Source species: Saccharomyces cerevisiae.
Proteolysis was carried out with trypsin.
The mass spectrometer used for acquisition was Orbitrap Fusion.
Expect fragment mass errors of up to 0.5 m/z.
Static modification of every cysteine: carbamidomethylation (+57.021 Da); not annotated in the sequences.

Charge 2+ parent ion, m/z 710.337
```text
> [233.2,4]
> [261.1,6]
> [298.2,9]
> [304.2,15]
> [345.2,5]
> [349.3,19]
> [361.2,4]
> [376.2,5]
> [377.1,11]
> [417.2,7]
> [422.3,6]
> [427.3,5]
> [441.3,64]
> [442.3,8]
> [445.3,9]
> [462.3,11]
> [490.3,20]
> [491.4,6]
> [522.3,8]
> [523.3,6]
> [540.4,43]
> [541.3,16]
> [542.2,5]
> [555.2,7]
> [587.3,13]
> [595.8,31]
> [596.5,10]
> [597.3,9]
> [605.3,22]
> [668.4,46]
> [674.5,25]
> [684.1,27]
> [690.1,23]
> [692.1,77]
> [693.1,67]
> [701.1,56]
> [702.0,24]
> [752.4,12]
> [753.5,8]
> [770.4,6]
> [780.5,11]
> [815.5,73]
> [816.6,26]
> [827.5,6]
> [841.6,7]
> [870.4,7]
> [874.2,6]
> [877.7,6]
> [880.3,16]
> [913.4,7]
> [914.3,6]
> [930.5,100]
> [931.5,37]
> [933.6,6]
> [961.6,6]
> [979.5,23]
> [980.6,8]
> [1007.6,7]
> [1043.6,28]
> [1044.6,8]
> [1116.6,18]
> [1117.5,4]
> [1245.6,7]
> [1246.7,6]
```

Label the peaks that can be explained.
304.2 y2 +ER; 441.3 y3 +H; 540.4 y4 +V; 668.4 y5 +Q; 815.5 y6 +F; 930.5 y7 +D; 1043.6 y8 +L; 595.8 y9(2+) +F; 377.1 b4; 490.3 b5 +L; 605.3 b6 +D; 752.4 b7 +F; 880.3 b8 +Q; 979.5 b9 +V; 1116.6 b10 +H; 1245.6 b11 +E; 913.4 y7-17; 587.3 b6-18; 961.6 b9-18; 349.3 a4; 462.3 a5; 701.1 prec-18(2+); 442.3 y3+i; 491.4 b5+i; 541.3 y4+i; 753.5 b7+i; 816.6 y6+i; 931.5 y7+i; 980.6 b9+i; 1044.6 y8+i; 1117.5 b10+i; 1246.7 b11+i

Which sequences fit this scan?
GGDFLDFQVHER, secure

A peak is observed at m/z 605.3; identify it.
The peak at m/z 605.3 is assigned to b6, which represents the first 6 residues (GGDFLD), charge 1+.